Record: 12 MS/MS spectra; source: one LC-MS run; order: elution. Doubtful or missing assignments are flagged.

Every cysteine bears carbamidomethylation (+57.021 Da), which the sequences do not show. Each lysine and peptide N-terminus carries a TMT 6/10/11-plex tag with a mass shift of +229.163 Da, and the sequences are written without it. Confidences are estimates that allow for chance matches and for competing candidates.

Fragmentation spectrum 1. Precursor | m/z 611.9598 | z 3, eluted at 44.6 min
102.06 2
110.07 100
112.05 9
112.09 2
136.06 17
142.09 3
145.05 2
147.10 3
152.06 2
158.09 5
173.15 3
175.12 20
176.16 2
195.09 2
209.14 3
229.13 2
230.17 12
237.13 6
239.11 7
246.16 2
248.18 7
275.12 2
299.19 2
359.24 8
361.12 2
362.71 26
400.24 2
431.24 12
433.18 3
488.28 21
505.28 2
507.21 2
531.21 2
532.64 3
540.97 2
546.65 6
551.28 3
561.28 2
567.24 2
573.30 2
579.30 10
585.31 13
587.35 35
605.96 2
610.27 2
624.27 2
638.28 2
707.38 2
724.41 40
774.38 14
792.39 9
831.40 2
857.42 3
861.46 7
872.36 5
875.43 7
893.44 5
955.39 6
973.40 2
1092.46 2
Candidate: S(ph)TSATDTHHVELAR - 80%; alternatively ST(ph)SATDTHHVELAR - 10%; alternatively STSAT(ph)DTHHVELAR - 5%
The doubt is over which residue is modified.
Peaks accounted for (top candidate): y1 175.12; y2 246.16; y3 359.24; y4 488.28; y5 587.35; y6 724.41; y6++ 362.71; y7 861.46; y7++ 431.24; b6 872.36; b7 973.40; b9++ 624.27; y1-NH3 158.09; y2-NH3 229.13; y6-NH3 707.38; b2-H3PO4 400.24; b3-H2O 567.24; b4-H2O 638.28; b6-H3PO4 774.38; b7-H3PO4 875.43; b7-H2O 955.39; b8-H2O 1092.46; precursor-H3PO4+++ 579.30; precursor-H2O+++ 605.96; int. HV-CO 209.14; int. HV 237.13; int. TH 239.11; int. HH 275.12; E immonium 102.06; H immonium 110.07; R-NH3 immonium 112.09; whole tag 230.17

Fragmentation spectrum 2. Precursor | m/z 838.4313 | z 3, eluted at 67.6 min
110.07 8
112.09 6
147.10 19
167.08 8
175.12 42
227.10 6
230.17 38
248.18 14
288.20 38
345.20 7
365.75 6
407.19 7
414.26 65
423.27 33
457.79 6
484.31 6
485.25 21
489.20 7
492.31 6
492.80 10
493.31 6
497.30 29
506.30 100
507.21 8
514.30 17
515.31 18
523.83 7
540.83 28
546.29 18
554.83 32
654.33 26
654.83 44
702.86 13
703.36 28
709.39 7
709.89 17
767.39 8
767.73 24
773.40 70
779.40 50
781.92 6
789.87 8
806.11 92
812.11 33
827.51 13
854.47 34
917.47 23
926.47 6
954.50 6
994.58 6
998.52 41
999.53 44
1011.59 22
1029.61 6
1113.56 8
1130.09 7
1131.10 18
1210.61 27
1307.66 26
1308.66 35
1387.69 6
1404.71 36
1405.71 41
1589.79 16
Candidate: GNKS(ph)PSPPPDGSPAATPEIR - 75%; alternatively GNKSPS(ph)PPPDGSPAATPEIR - 20%
The doubt is over which residue is modified.
Peaks accounted for (top candidate): y1 175.12; y2 288.20; y4 514.30; y8 854.47; y10 998.52; y11 1113.56; y12 1210.61; y13 1307.66; y13++ 654.33; y14 1404.71; y14++ 702.86; y14-NH3 1387.69; b4-H3PO4 827.51; b4-H3PO4++ 414.26; b6-H3PO4 1011.59; b6-H3PO4++ 506.30; b6-H2O++ 546.29; b7-H3PO4++ 554.83; b10-H3PO4++ 709.39; int. PPPD 407.19; R-NH3 immonium 112.09; whole tag 230.17; y10 iso1 999.53; y13 iso1 1308.66; y14 iso1 1405.71

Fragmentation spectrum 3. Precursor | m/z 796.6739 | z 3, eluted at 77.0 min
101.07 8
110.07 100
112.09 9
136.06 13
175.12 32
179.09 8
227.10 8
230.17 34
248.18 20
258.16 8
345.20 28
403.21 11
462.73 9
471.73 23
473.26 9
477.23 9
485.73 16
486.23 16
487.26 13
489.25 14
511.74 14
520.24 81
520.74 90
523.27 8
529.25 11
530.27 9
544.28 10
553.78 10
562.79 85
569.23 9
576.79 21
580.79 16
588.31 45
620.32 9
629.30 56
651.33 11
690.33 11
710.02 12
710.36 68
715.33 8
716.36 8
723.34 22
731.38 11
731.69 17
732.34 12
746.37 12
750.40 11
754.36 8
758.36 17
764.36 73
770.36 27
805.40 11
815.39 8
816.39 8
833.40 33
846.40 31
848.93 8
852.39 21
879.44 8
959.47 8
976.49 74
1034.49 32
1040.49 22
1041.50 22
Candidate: DQFGS(ph)SHS(ph)LPEVQQHM(ox)R - 70%; alternatively DQFGSS(ph)HS(ph)LPEVQQHM(ox)R - 25%
The doubt is over which residue is modified.
Peaks accounted for (top candidate): y1 175.12; y5 715.33; y8 1040.49; b1 345.20; b2 473.26; b3 620.32; y2-CH4SO 258.16; y4-CH4SO 523.27; y5-CH4SO 651.33; y6-CH4SO 750.40; y8-CH4SO 976.49; y8-H2O++ 511.74; b5-H3PO4 746.37; b6-H3PO4 833.40; b7-H3PO4++ 485.73; b8-H3PO4++ 569.23; b13-H3PO4++ 852.39; Q immonium 101.07; H immonium 110.07; R-NH3 immonium 112.09; whole tag 230.17; b7-H3PO4++ iso1 486.23; y8 iso1 1041.50

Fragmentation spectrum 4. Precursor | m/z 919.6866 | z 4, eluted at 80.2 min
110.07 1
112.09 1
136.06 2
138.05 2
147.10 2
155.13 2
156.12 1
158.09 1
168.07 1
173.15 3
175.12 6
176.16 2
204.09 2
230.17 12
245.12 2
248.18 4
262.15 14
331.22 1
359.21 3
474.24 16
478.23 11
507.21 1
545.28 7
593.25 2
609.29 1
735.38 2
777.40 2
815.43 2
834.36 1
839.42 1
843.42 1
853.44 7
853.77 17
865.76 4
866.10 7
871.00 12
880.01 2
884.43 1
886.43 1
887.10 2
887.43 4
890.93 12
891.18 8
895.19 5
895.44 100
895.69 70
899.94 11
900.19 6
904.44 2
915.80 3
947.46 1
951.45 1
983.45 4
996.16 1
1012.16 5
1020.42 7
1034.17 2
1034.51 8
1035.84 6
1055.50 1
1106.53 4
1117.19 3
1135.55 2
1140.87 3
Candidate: EDAPPEDKESESEAKLDGETAS(ph)DSESR - 55%; alternatively EDAPPEDKESESEAKLDGET(ph)ASDSESR - 40%
The doubt is over which residue is modified.
Peaks accounted for (top candidate): y1 175.12; y2 262.15; y4 478.23; y5 593.25; b1 359.21; b2 474.24; b3 545.28; b7 983.45; b9++ 735.38; b11++ 843.42; b13++ 951.45; b15+++ 777.40; b17+++ 853.44; y1-NH3 158.09; y2-NH3 245.12; y8-H3PO4 834.36; y10-H3PO4 1020.42; a1 331.22; precursor-H3PO4++++ 895.19; R-NH3 immonium 112.09; whole tag 230.17; b17+++ iso1 853.77

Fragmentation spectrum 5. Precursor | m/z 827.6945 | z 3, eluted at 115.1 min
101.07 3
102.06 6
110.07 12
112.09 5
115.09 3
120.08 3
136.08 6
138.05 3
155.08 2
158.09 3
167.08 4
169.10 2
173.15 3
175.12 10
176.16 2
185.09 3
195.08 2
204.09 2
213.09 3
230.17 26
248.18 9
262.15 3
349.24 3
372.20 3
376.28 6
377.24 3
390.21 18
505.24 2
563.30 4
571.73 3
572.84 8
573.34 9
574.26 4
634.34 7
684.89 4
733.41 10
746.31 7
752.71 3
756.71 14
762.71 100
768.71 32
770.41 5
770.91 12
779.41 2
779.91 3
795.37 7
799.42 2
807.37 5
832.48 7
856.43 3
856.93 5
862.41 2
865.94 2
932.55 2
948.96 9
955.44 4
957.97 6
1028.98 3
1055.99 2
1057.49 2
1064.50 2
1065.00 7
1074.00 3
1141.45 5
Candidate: FGEAVVVGRPGS(ph)GDGDS(ph)DQSR - 99%
Peaks accounted for: y1 175.12; y2 262.15; y3 390.21; y4 505.24; b1 377.24; b3 563.30; b4 634.34; b5 733.41; b6 832.48; b9++ 572.84; y1-NH3 158.09; y3-H2O 372.20; y5-H3PO4 574.26; y7-H3PO4 746.31; b14-H3PO4++ 770.41; b16-H3PO4++ 856.43; a1 349.24; Q immonium 101.07; E immonium 102.06; R-NH3 immonium 112.09; F immonium 120.08; whole tag 230.17; b9++ iso1 573.34; b16-H3PO4++ iso1 856.93

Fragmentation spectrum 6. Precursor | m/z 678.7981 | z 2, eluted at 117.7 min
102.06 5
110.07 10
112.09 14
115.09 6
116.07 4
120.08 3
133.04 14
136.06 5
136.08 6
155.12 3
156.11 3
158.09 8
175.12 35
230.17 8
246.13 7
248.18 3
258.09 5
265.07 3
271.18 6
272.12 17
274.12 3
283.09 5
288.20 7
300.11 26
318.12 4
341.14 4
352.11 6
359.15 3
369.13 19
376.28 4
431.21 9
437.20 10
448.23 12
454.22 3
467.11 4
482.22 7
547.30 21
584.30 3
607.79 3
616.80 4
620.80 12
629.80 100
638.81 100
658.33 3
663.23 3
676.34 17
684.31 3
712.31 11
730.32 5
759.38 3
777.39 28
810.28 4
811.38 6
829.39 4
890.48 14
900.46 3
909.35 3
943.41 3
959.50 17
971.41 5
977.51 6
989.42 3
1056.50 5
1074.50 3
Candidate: M(ox)VS(ph)S(ph)VLCR - 85%; alternatively another sequence or form - 15%
Peaks accounted for: y1 175.12; y3 448.23; y4 547.30; y1-NH3 158.09; y2-NH3 318.12; y3-NH3 431.21; R-NH3 immonium 112.09; C(cam) immonium 133.04; whole tag 230.17

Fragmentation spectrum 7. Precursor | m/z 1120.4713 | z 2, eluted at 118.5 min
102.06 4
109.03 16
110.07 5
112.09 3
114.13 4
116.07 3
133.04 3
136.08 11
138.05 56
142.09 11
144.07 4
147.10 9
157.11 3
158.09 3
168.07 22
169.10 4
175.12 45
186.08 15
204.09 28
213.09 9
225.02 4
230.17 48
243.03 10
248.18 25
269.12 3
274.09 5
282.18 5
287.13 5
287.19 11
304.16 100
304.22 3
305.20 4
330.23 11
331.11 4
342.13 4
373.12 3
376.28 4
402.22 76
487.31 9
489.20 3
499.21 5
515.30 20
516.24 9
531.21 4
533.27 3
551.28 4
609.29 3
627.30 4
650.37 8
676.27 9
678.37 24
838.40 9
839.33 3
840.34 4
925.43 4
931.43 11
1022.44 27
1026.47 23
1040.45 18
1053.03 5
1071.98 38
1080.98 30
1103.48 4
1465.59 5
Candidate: GDIYCS(ph)DPALYCPDER - 75%; alternatively GDIYCSDPALY(ph)CPDER - 25%
The doubt is over which residue is modified.
Peaks accounted for (top candidate): y1 175.12; y2 304.16; y4 516.24; y5 676.27; y6 839.33; b1 287.19; b2 402.22; b3 515.30; b4 678.37; b5 838.40; y1-H2O 157.11; y1-NH3 158.09; y2-NH3 287.13; y4-NH3 499.21; y9-NH3 1103.48; b7-H3PO4 1022.44; a3 487.31; a4 650.37; int. PA 169.10; int. DP 213.09; int. PAL 282.18; int. PDE 342.13; int. CPD 373.12; E immonium 102.06; R-NH3 immonium 112.09; C(cam) immonium 133.04; Y immonium 136.08; whole tag 230.17

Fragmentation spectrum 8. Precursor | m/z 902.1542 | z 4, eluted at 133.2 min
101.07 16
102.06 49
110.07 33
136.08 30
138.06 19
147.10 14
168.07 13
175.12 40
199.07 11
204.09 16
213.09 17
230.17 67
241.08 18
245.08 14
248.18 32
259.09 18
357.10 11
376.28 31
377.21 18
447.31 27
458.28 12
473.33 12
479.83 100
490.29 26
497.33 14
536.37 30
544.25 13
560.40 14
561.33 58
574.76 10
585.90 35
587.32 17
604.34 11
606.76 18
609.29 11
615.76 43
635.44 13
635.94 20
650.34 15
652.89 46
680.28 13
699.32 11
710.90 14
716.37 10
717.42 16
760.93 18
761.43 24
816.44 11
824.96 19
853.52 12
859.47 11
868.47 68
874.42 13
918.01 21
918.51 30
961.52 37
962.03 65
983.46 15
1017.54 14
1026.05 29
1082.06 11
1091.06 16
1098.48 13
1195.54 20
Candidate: M(ox)LAES(ph)DDS(ph)GDEESVSQTDKTELQSTLR - 98%
Peaks accounted for: y1 175.12; y5 604.34; y6 717.42; y9++ 652.89; y11++ 760.93; y12++ 824.96; y13++ 868.47; y14++ 918.01; y15++ 961.52; y16++ 1026.05; b1 377.21; b2 490.29; b3 561.33; y12-NH3++ 816.44; y13-H2O++ 859.47; y16-NH3++ 1017.54; y17-NH3++ 1082.06; b3-CH4SO 497.33; b6-H3PO4 874.42; Q immonium 101.07; E immonium 102.06; whole tag 230.17; y11++ iso1 761.43; y14++ iso1 918.51; y15++ iso1 962.03

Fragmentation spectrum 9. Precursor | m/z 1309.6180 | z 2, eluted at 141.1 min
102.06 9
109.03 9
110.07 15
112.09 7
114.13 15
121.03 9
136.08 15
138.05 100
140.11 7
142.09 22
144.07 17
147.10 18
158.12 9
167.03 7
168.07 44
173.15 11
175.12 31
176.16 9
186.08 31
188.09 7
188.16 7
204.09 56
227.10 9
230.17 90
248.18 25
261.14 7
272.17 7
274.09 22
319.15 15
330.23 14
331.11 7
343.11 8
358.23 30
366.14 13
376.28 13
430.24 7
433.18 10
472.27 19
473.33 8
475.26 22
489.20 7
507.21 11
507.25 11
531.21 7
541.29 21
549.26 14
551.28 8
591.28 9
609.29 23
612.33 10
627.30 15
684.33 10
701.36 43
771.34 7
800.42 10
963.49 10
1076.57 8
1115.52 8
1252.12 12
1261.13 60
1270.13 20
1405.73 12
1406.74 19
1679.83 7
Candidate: QNS(ph)ATESADSIEIYVPEAQTR - 90%; alternatively QNSAT(ph)ESADSIEIYVPEAQTR - 5%
The doubt is over which residue is modified.
Peaks accounted for (top candidate): y1 175.12; y4 475.26; y6 701.36; y7 800.42; y8 963.49; y9 1076.57; y12 1405.73; b1 358.23; b2 472.27; y6-NH3 684.33; b3-H3PO4 541.29; b4-H3PO4 612.33; b9-H3PO4 1115.52; a1 330.23; E immonium 102.06; R-NH3 immonium 112.09; Y immonium 136.08; whole tag 230.17; y12 iso1 1406.74

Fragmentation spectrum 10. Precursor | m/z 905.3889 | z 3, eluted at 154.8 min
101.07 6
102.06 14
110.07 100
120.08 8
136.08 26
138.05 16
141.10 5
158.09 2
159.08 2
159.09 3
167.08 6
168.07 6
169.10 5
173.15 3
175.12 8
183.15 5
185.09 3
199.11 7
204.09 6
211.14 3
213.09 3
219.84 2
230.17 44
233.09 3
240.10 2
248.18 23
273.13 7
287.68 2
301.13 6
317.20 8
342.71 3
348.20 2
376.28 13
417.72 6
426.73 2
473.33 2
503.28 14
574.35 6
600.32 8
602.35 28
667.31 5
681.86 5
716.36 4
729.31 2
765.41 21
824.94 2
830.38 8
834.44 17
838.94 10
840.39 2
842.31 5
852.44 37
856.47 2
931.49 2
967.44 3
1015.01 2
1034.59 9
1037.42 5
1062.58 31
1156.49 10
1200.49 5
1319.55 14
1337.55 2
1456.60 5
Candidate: SWVYSPLHYSARPAS(ph)DGES(ph)DT - 50%; alternatively SWVYSPLHYS(ph)ARPASDGES(ph)DT - 25%; alternatively SWVYSPLHYSARPAS(ph)DGESDT(ph) - 10%; alternatively SWVYSPLHYS(ph)ARPASDGESDT(ph) - 5%
The doubt is over which residue is modified.
Peaks accounted for (top candidate): b1 317.20; b2 503.28; b3 602.35; b4 765.41; b5 852.44; b7 1062.58; b8++ 600.32; b9++ 681.86; b12++ 838.94; y1-H2O 102.06; b5-H2O 834.44; b6-H2O 931.49; b10-H2O++ 716.36; b16-H3PO4++ 1015.01; a3 574.35; a7 1034.59; int. PA-CO 141.10; int. SA 159.08; int. SP-H2O 167.08; int. PA 169.10; int. PL-CO 183.15; int. SP 185.09; int. PL 211.14; int. HY-CO 273.13; int. HY 301.13; int. PLH 348.20; H immonium 110.07; Y immonium 136.08; W immonium 159.09; whole tag 230.17

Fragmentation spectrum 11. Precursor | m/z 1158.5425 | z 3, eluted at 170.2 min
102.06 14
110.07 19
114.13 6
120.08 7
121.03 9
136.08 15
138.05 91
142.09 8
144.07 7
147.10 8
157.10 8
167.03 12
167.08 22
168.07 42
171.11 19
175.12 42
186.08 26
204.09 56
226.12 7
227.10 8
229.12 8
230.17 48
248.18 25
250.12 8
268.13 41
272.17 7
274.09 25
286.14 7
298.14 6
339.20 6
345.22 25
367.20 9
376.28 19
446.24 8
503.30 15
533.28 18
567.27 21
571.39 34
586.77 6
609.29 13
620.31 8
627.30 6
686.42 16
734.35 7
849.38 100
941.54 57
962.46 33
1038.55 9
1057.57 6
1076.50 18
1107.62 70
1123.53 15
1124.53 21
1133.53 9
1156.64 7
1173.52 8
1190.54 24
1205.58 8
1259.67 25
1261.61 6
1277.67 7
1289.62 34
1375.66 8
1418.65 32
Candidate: DTSSNDINGGVEPTPSTVST(ph)PS(ph)PSADLLGLR - 60%; alternatively DTSSNDINGGVEPTPSTVS(ph)TPS(ph)PSADLLGLR - 20%; alternatively DTSSNDINGGVEPT(ph)PSTVSTPS(ph)PSADLLGLR - 10%
The doubt is over which residue is modified.
Peaks accounted for (top candidate): y1 175.12; y3 345.22; y5 571.39; y6 686.42; y9 941.54; y11 1205.58; b2 446.24; b3 533.28; b4 620.31; b5 734.35; b6 849.38; b7 962.46; b8 1076.50; b9 1133.53; b10 1190.54; b11 1289.62; b12 1418.65; y11-H3PO4 1107.62; y13-H3PO4 1375.66; b10-NH3 1173.52; int. GV 157.10; int. LG 171.11; int. EP 227.10; int. DI 229.12; int. GVE-H2O 268.13; int. GVE 286.14; E immonium 102.06; whole tag 230.17

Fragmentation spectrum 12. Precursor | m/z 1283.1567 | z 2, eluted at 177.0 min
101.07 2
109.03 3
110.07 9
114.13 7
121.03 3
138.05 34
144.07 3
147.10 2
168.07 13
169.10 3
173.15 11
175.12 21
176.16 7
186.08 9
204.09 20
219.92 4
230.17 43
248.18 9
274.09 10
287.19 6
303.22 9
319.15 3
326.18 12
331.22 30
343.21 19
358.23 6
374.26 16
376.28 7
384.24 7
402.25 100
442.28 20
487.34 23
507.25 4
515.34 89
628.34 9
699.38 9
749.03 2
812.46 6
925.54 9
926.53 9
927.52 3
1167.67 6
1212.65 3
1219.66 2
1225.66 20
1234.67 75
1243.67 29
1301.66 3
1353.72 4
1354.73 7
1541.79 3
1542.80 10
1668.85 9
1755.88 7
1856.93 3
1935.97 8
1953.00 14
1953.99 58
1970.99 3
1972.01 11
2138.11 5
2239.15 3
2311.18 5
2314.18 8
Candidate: TALPT(ph)SGSSTGELELLAGEVPAR - 50%; alternatively TALPTS(ph)GSSTGELELLAGEVPAR - 30%; alternatively TALPTSGS(ph)STGELELLAGEVPAR - 10%
The doubt is over which residue is modified.
Peaks accounted for (top candidate): y1 175.12; y3 343.21; y4 442.28; y6 628.34; y7 699.38; y8 812.46; y9 925.54; y11 1167.67; y13 1353.72; b1 331.22; b2 402.25; b3 515.34; y3-NH3 326.18; y17-NH3 1668.85; y18-NH3 1755.88; y20-H3PO4 1953.00; b2-H2O 384.24; b14-H3PO4 1542.80; a1 303.22; a2 374.26; a3 487.34; int. PA 169.10; whole tag 230.17

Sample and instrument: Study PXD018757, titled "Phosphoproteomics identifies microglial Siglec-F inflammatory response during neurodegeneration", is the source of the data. This one is from Mus musculus. Sample details: method: TMT labelled, phosphopeptide enrichment, LC-MS/MS. Protein digestion was performed with trypsin. The data were collected using HCD fragmentation.